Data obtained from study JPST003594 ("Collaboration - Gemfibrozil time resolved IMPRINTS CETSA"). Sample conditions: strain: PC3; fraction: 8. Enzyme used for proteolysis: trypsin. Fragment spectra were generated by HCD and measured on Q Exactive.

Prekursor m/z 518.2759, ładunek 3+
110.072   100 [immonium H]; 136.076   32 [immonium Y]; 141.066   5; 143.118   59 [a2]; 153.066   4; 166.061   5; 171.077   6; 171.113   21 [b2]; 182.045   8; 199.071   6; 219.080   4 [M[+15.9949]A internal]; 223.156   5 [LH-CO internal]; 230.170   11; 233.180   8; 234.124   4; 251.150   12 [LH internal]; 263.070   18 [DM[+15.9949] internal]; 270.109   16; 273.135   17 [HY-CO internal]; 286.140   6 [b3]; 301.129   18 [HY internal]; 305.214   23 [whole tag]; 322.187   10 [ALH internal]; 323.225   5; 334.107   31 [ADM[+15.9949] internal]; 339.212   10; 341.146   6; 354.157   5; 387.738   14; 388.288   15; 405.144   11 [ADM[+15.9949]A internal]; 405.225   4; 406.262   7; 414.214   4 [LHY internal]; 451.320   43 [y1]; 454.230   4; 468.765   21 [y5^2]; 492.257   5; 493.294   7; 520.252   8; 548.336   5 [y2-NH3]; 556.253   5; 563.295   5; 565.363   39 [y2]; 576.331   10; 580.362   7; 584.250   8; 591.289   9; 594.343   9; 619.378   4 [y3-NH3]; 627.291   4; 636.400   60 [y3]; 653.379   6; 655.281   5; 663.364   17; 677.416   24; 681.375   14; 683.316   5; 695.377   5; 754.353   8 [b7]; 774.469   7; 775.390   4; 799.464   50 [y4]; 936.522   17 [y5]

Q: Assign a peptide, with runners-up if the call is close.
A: VADM[+15.9949]ALHYANK[+304.2071]
Confidence in the match: very high

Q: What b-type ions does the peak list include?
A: b2, b3 and b7.

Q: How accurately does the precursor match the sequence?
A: The calculated value is m/z 518.2753, and the resulting error is +1.2 ppm.

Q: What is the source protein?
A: T-complex protein 1 subunit theta (CCT8, P50990), residues 297 to 307.

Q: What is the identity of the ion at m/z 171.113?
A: m/z 171.113: b2, the first 2 residues (VA), charge 1+.